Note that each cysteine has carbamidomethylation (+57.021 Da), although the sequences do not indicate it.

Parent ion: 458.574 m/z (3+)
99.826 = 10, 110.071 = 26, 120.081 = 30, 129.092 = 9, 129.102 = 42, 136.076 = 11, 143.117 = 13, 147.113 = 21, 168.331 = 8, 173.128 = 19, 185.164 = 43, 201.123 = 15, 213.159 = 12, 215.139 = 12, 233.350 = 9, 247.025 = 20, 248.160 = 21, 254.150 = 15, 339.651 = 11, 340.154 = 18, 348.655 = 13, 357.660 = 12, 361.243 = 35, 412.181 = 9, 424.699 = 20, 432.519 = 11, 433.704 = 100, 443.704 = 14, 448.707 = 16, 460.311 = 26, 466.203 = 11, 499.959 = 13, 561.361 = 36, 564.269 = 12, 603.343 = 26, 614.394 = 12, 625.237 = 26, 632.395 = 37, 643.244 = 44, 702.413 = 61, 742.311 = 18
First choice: EGHFDGVATVLTK 99%
Formula: C61H96N16O20
Calculated mass: 1372.6987 Da
Bond coverage: 7 of 12
Assigned peaks:
- y(1), 147.113
- y(2), 248.160
- y(3), 361.243
- y(4), 460.311
- y(5), 561.361
- y(6), 632.395
- b(6), 643.244
- b(7), 742.311
- y(1)-H2O, 129.102
- b(6)-H2O, 625.237
- H immonium, 110.071
- F immonium, 120.081

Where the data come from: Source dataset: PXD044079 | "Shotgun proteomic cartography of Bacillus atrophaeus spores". Sample origin: Bacillus atrophaeus ATCC 9372. Experimental condition: strain: ATCC 9372; material: spores; extract: SDS-PAGE single band, trypsin digest. Enzyme: trypsin. The measurements were made on Q Exactive HF.